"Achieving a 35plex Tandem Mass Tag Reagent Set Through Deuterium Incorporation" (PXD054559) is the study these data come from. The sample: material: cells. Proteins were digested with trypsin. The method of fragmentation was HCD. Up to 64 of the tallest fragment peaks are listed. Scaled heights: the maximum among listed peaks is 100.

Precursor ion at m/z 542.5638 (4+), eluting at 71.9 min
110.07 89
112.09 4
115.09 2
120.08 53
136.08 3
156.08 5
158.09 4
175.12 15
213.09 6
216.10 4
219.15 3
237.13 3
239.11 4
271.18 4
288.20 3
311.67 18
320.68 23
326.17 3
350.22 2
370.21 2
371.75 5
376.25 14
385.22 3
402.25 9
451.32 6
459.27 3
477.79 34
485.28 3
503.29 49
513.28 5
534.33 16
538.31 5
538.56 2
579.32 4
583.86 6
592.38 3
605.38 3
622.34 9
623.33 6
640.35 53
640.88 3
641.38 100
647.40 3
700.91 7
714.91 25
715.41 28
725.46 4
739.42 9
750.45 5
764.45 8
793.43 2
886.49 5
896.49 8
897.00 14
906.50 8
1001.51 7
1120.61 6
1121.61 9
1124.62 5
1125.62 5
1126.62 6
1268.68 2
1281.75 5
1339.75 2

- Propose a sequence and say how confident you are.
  {"(tmtpro)-APIRPDIVN(deam)FVHTNLR": "99%"}

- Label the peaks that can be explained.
  Imm-H (110.07), Imm-R-NH3 (112.09), Imm-F (120.08), y1-NH3 (158.09), y1 (175.12), internal PD (213.09), internal TN (216.10), internal VH (237.13), internal HT (239.11), y2-NH3 (271.18), y2 (288.20), y5-H2O 2+ (311.67), y5 2+ (320.68), internal PDI (326.17), y6 2+ (370.21), b4 2+ (371.75), b1 (376.25), y3-NH3 (385.22), y3 (402.25), b6 2+ (477.79), y4-H2O (485.28), y4 (503.29), b7 2+ (534.33), parent-NH3 4+ (538.31), parent-NH3 4+ M+1 (538.56), internal PIRPD (579.32), b8 2+ (583.86), y5-H2O (622.34), y5-NH3 (623.33), y5 (640.35), b9 2+ (641.38), b10 2+ (714.91), b10 2+ M+1 (715.41), b4-NH3 (725.46), y6 (739.42), b11 2+ (764.45), y7 (886.49), y15 2+ (896.49), y15 2+ M+1 (897.00), y8 (1001.51), b9 (1281.75)

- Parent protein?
  Large ribosomal subunit protein uL4 (RPL4, P36578), residues 30 to 45.

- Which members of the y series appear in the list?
  y1, y2, y3, y4, y5, y6, y7, y8 and y15.

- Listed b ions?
  b1, b4, b6, b7, b8, b9, b10 and b11.

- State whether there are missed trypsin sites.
  Count: 0.